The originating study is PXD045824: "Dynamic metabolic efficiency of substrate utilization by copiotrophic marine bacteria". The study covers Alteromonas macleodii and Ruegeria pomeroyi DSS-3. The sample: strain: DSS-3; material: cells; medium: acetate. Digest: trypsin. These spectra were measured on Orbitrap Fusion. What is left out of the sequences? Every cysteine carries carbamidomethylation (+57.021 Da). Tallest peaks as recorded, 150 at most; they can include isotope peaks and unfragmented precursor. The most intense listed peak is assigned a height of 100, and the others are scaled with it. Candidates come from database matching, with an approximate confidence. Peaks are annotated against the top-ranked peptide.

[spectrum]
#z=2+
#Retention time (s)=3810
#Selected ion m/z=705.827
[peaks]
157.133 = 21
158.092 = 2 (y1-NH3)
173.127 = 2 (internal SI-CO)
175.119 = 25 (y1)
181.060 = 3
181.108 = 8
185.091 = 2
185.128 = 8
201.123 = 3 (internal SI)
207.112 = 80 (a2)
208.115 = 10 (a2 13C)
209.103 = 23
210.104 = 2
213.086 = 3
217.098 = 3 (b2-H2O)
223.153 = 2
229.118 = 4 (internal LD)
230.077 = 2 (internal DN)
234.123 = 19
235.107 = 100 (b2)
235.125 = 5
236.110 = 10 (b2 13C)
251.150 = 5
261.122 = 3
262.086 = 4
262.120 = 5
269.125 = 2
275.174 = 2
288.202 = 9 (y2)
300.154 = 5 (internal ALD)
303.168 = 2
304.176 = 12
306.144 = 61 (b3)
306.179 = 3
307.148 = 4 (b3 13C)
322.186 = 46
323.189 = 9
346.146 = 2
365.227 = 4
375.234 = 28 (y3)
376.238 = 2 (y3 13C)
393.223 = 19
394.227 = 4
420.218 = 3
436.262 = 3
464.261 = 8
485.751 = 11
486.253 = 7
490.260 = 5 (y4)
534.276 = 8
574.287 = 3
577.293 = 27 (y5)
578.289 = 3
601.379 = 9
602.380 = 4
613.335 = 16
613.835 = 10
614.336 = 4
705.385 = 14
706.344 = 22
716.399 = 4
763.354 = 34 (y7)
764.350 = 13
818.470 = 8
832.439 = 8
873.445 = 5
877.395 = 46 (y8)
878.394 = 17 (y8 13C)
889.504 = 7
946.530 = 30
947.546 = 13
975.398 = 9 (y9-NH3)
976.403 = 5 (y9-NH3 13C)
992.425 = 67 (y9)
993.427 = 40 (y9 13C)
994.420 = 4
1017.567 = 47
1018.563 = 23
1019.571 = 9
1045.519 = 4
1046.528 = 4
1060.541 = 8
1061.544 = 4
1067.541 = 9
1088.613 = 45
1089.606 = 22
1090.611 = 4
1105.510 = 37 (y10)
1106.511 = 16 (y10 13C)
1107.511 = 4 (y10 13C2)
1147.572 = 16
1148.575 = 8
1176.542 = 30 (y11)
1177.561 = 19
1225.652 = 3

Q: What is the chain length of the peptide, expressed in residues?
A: The peptide has 13 residues.

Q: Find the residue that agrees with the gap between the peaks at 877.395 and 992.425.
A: They sit 115.030 apart, and that matches aspartate (D) (residue mass 115.027).

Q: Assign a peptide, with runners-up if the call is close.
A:
#1 AYALDNGESDSIR, firm, 99%
Apparently also in the isolation window: ALHAAGASVVLSGTR (2+, m/z 705.39): b2 185.13, b3 322.19, b4 393.22, y4 420.22, b5 464.26, y8 818.47, y9 889.50, y10 946.53, y11 1017.57